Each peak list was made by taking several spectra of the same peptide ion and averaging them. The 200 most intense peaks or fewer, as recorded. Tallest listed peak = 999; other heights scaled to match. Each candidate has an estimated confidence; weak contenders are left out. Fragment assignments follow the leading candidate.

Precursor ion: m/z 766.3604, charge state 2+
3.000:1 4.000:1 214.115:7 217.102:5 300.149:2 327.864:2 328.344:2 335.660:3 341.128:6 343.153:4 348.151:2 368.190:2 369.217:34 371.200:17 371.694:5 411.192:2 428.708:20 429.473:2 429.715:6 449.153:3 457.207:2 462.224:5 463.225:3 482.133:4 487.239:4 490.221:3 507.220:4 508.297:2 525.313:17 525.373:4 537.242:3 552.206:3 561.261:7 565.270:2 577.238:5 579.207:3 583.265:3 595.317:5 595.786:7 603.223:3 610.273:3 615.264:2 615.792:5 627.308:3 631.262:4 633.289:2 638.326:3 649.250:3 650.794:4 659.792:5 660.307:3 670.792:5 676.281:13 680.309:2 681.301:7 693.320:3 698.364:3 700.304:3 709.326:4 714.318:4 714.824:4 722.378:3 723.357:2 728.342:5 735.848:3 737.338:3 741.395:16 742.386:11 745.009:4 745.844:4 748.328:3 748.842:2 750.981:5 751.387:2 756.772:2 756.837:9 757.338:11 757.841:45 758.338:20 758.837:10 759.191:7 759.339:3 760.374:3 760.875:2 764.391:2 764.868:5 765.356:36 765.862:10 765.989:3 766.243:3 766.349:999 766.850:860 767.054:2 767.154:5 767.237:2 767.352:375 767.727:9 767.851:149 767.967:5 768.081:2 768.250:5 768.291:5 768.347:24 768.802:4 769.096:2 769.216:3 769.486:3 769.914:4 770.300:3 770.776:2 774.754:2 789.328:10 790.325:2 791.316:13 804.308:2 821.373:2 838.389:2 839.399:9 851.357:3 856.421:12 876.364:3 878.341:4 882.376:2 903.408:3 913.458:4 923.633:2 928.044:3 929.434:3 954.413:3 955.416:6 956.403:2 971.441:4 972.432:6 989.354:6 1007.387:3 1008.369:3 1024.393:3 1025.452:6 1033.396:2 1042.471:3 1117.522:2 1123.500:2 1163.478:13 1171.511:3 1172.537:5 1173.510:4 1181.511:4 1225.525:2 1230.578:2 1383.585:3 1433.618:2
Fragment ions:
y3 369.22
y4 525.31
y6 741.40
y6++ 371.20
y7 856.42
y7++ 428.71
y8 971.44
y9 1042.47
y11++ 659.79
y12++ 709.33
b2 214.12
b3 343.15
b4 490.22
b5 561.26
b6 676.28
b7 791.32
b8 878.34
b9 1007.39
b10 1163.48
y4-NH3 508.30
y6-H2O 723.36
y7-H2O 838.39
y7-NH3 839.40
y8-NH3 954.41
y9-NH3 1025.45
y10-H2O 1171.51
y10-NH3 1172.54
y11-H2O++ 650.79
y12-H2O++ 700.30
b9-H2O 989.35
b12-NH3++ 670.79
a4 462.22
p-H2O++ 757.34
p-NH3++ 757.84
p++ 766.35
EFA internal 348.15
FADD internal 449.15
a4 iso1 463.23
y6 iso1 742.39
p-NH3++ iso1 758.34
p-NH3++ iso2 758.84
p-NH3++ iso3 759.34
p++ iso1 766.85
First choice: NVEFADDSERPPR (almost certain, 99%)
Modifications: none
Elemental formula: C64H98N20O24
Bond coverage: 10 of 12

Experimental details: The sample was taken from Zea mays. Ions fragmented via CID.